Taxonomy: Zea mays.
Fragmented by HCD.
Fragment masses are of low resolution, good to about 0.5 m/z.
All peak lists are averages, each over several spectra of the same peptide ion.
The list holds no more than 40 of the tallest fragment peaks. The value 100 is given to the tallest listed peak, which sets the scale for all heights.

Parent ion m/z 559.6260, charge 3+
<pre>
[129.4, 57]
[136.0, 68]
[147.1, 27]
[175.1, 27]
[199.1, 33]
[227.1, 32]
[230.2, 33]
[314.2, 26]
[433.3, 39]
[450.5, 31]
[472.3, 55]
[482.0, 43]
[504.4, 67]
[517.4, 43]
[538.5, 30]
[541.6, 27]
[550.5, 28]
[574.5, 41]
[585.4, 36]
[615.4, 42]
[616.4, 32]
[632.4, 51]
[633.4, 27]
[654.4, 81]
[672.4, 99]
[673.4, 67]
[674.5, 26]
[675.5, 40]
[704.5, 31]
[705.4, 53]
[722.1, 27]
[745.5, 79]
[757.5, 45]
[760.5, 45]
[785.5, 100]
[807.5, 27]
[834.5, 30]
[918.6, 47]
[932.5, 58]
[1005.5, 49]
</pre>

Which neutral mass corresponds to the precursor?
In daltons, 1675.856, from (m/z − 1.00728) × 3.

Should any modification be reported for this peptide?
Yes, this peptide carries oxidation on M8.

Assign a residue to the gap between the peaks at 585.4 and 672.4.
The two peaks differ by 87.0; this matches serine (S), residue mass 87.0.

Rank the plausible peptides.
RAEDLSLM(ox)LQATQGK
Confidence: 0.99

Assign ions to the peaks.
- 147.1: y1
- 314.2: y3-H2O
- 433.3: y4
- 472.3: b4
- 504.4: y5
- 585.4: b5
- 632.4: y6
- 633.4: y6 13C
- 654.4: b6-H2O
- 672.4: b6
- 745.5: y7
- 785.5: b7
- 932.5: b8
- 1005.5: y9

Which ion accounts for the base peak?
m/z 785.5: b7, the first 7 residues (RAEDLSL), charge 1+.

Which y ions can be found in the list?
y1, y4, y5, y6, y7 and y9.

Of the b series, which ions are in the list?
b4, b5, b6, b7 and b8.